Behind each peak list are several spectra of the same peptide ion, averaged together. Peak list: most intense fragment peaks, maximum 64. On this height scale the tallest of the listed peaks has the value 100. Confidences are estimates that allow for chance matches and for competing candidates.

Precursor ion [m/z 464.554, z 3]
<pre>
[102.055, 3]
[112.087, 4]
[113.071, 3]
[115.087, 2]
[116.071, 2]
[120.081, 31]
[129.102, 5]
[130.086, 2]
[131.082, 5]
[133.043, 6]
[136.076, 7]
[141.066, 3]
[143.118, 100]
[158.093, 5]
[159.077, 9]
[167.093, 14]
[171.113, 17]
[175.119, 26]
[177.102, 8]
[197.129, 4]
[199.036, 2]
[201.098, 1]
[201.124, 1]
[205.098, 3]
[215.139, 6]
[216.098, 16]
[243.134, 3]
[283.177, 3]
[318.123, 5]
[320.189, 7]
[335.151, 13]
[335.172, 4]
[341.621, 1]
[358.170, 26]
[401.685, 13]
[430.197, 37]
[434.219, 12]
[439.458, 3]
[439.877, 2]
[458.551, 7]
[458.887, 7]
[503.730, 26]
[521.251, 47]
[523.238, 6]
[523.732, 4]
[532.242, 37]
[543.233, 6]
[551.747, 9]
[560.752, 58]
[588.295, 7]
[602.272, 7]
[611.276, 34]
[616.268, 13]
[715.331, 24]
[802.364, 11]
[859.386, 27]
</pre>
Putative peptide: GLTGGFGSHSVC[Carbamidomethyl]RG, secure
PTMs: carbamidomethylation on C12
Matched intensity: 73%
Cleavages seen: 7 of 13
Order taken from the database: G1-L2, H9-G14
Annotated peaks:
<pre>
[102.055, 3] ?
[112.087, 4] imm(R-NH3)
[113.071, 3] ?
[115.087, 2] ?
[116.071, 2] ?
[120.081, 31] imm(F)
[129.102, 5] ?
[130.086, 2] ?
[131.082, 5] int. TG-CO
[133.043, 6] imm(C(cam))
[136.076, 7] ?
[141.066, 3] int. TG-H2O
[143.118, 100] a2
[158.093, 5] ?
[159.077, 9] int. TG
[167.093, 14] ?
[171.113, 17] b2
[175.119, 26] ?
[177.102, 8] int. GF-CO
[197.129, 4] int. LT-H2O
[199.036, 2] ?
[201.098, 1] ?
[201.124, 1] ?
[205.098, 3] int. GF
[215.139, 6] int. LT
[216.098, 16] int. TGG
[243.134, 3] ?
[283.177, 3] ?
[318.123, 5] ?
[320.189, 7] ?
[335.151, 13] ?
[335.172, 4] ?
[341.621, 1] ?
[358.170, 26] y6²⁺
[401.685, 13] y7²⁺
[430.197, 37] y8²⁺
[434.219, 12] ?
[439.458, 3] ?
[439.877, 2] ?
[458.551, 7] parent-H2O³⁺
[458.887, 7] parent-H2O³⁺ iso1
[503.730, 26] y9²⁺
[521.251, 47] ?
[523.238, 6] y10-H2O²⁺
[523.732, 4] y10-NH3²⁺
[532.242, 37] y10²⁺
[543.233, 6] ?
[551.747, 9] y11-H2O²⁺
[560.752, 58] y11²⁺
[588.295, 7] ?
[602.272, 7] y12-H2O²⁺
[611.276, 34] y12²⁺
[616.268, 13] ?
[715.331, 24] y6
[802.364, 11] y7
[859.386, 27] y8
</pre>

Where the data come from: Source species: Homo sapiens. Peptide fragmentation: HCD.